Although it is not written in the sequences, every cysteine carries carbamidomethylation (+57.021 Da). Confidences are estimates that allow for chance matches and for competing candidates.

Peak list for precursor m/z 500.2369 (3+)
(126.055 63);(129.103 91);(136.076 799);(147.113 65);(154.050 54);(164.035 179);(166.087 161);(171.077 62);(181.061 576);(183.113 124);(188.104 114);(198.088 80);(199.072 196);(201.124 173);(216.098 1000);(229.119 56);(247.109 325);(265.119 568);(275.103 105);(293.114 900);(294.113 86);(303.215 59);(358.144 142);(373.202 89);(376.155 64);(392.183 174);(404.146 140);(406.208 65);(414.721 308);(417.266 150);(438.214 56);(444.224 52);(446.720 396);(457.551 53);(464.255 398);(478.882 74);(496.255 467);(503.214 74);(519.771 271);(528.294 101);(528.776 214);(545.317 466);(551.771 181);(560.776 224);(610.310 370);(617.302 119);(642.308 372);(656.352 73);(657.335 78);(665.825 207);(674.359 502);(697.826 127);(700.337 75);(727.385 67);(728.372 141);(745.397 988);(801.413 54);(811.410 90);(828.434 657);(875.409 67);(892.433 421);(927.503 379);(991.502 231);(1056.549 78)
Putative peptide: SQYEVM[+15.9949]AEQNRK
Estimated confidence: 0.99
Modifications: oxidation on M6; Chemical formula: C61H99N19O23S; Calculated mass: 1497.6882 Da; Matched intensity: 82%; Source protein: Keratin, type I cytoskeletal 19 (KRT19, P08727); Organism: Homo sapiens; Observed mass: 1497.689 Da; Order taken from the database: S1-Q2, Q9-N10
Explained peaks:
  129.103 y1-H2O
  136.076 Y immonium
  147.113 y1
  188.104 a2
  198.088 b2-H2O
  199.072 b2-NH3
  201.124 int EV-CO
  216.098 b2
  229.119 int EV
  247.109 int VM[+15.9949]
  265.119 int YE-CO
  275.103 int YE-H2O
  293.114 int YE
  303.215 y2
  358.144 int EVM[+15.9949]-H2O
  373.202 y6++
  376.155 int EVM[+15.9949]
  392.183 int YEV
  414.721 y7-CH4SO++
  446.720 y7++
  464.255 y8-CH4SO++
  496.255 y8++
  528.294 y4-NH3
  528.776 y9-CH4SO++
  545.317 y4
  551.771 y9-H2O++
  560.776 y9++
  610.310 y10-CH4SO++
  642.308 y10++
  656.352 y5-H2O
  657.335 y5-NH3
  674.359 y5
  697.826 y11-NH3++
  727.385 y6-H2O
  728.372 y6-NH3
  745.397 y6
  828.434 y7-CH4SO
  875.409 y7-NH3
  892.433 y7
  927.503 y8-CH4SO
  991.502 y8
  1056.549 y9-CH4SO

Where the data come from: organism=Homo sapiens. Conditions of this sample: material: integrin adhesion complexes from keratinocytes; time: 72 h culture; extract: DTBP-crosslinked integrin adhesion complex isolation, in-gel trypsin digestion. Protease used: trypsin. Instrument for these spectra: Q Exactive HF.